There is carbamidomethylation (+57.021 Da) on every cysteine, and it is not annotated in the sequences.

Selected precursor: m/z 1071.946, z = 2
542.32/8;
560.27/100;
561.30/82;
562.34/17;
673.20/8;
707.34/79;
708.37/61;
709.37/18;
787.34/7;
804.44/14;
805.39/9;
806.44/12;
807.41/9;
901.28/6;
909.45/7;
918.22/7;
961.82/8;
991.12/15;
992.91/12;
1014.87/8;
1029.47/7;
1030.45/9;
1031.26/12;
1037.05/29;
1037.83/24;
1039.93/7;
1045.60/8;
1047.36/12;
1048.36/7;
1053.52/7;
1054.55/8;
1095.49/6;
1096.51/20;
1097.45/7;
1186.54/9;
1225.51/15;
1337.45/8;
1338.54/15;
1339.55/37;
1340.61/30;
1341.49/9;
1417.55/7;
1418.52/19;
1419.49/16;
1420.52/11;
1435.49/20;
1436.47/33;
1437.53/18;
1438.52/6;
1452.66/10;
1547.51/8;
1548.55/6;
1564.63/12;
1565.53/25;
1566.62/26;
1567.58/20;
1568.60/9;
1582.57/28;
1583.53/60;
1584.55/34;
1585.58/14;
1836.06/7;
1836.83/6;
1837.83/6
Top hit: unidentified
Observed mass: 2141.877 Da

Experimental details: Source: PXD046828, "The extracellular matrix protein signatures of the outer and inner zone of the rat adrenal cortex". Source species: Rattus norvegicus. Proteins were subjected to digestion with trypsin. Instrument: LTQ Orbitrap Velos, CID. Fragment m/z values are accurate only to about 0.5.